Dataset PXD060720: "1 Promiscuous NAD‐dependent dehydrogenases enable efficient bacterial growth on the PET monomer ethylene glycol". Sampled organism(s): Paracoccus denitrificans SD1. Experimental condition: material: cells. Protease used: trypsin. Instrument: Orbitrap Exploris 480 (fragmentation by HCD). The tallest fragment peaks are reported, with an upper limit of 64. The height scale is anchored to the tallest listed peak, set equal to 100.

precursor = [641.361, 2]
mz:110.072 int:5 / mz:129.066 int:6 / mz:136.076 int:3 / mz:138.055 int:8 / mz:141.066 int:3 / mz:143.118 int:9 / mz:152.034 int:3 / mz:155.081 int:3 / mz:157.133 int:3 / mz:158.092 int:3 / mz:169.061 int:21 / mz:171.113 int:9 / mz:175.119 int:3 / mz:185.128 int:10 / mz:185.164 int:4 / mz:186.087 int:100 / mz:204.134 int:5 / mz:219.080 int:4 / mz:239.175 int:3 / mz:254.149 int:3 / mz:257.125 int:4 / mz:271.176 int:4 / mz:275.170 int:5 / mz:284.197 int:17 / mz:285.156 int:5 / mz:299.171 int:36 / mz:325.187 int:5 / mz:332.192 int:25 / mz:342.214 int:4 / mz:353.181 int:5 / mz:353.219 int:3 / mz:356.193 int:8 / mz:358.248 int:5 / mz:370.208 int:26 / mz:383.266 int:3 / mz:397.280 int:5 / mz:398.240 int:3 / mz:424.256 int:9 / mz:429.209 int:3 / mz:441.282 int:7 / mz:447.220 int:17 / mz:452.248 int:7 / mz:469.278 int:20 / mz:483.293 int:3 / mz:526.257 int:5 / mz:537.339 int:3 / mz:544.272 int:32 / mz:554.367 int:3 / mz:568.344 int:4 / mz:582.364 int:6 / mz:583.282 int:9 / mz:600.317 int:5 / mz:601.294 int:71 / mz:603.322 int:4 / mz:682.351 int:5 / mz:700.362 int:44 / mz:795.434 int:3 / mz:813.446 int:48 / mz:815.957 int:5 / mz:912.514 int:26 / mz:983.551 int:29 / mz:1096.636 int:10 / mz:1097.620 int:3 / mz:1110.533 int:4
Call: GQIAVIVGPN(deam)GAGK (confident)
Formula: C56H96N16O18
Calculated mass: 1280.7089 Da
Explained intensity: 82%
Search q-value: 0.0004
Taxon: Paracoccus denitrificans
Precursor neutral mass: 1280.707 Da
Fragment annotation:
mz:110.072 int:5 = ? / mz:129.066 int:6 = GA internal / mz:136.076 int:3 = ? / mz:138.055 int:8 = ? / mz:141.066 int:3 = ? / mz:143.118 int:9 = AV-28 internal / mz:152.034 int:3 = ? / mz:155.081 int:3 = GP internal / mz:157.133 int:3 = IA-28 internal / mz:158.092 int:3 = a2 / mz:169.061 int:21 = b2-17 / mz:171.113 int:9 = AV internal / mz:175.119 int:3 = ? / mz:185.128 int:10 = IA internal / mz:185.164 int:4 = ? / mz:186.087 int:100 = b2 / mz:204.134 int:5 = y2 / mz:219.080 int:4 = ? / mz:239.175 int:3 = ? / mz:254.149 int:3 = VGP internal / mz:257.125 int:4 = ? / mz:271.176 int:4 = a3 / mz:275.170 int:5 = y3 / mz:284.197 int:17 = IAV internal / mz:285.156 int:5 = ? / mz:299.171 int:36 = b3 / mz:325.187 int:5 = ? / mz:332.192 int:25 = y4 / mz:342.214 int:4 = a4 / mz:353.181 int:5 = b4-17 / mz:353.219 int:3 = ? / mz:356.193 int:8 = ? / mz:358.248 int:5 = ? / mz:370.208 int:26 = b4 / mz:383.266 int:3 = AVIV internal / mz:397.280 int:5 = IAVI internal / mz:398.240 int:3 = ? / mz:424.256 int:9 = ? / mz:429.209 int:3 = ? / mz:441.282 int:7 = a5 / mz:447.220 int:17 = y5 / mz:452.248 int:7 = b5-17 / mz:469.278 int:20 = b5 / mz:483.293 int:3 = ? / mz:526.257 int:5 = ? / mz:537.339 int:3 = ? / mz:544.272 int:32 = y6 / mz:554.367 int:3 = a6 / mz:568.344 int:4 = ? / mz:582.364 int:6 = b6 / mz:583.282 int:9 = ? / mz:600.317 int:5 = ? / mz:601.294 int:71 = y7 / mz:603.322 int:4 = ? / mz:682.351 int:5 = ? / mz:700.362 int:44 = y8 / mz:795.434 int:3 = ? / mz:813.446 int:48 = y9 / mz:815.957 int:5 = ? / mz:912.514 int:26 = y10 / mz:983.551 int:29 = y11 / mz:1096.636 int:10 = y12 / mz:1097.620 int:3 = ? / mz:1110.533 int:4 = ?